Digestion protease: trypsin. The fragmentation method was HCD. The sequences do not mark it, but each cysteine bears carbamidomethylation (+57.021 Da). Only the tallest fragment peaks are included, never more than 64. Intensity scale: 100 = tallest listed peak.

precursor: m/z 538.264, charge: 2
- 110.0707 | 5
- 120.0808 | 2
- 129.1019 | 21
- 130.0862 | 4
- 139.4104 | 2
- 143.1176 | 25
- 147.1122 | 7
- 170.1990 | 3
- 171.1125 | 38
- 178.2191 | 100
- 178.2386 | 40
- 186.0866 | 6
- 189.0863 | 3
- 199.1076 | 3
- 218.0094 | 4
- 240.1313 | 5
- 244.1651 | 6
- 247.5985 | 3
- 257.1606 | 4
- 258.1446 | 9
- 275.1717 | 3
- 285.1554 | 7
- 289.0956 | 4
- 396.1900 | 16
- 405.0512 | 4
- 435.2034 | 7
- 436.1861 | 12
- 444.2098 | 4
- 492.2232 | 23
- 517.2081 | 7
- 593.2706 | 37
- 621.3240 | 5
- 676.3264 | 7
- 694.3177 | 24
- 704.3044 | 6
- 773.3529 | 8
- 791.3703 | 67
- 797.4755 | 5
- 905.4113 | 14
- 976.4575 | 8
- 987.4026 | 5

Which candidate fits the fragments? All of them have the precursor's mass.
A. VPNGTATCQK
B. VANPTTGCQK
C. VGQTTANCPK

B, i.e. VANPTTGCQK.

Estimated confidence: confident
Annotation:
129.1019 → y(1)-H2O
130.0862 → y(1)-NH3
143.1176 → a(2)
147.1122 → y(1)
171.1125 → b(2)
186.0866 → int AN
199.1076 → int PT
257.1606 → a(3)
258.1446 → y(2)-NH3
275.1717 → y(2)
285.1554 → b(3)
289.0956 → int CQ
396.1900 → y(7)^2+
435.2034 → y(3)
444.2098 → y(8)-H2O^2+
492.2232 → y(4)
517.2081 → int PTTGC
593.2706 → y(5)
694.3177 → y(6)
773.3529 → y(7)-H2O
791.3703 → y(7)
905.4113 → y(8)
976.4575 → y(9)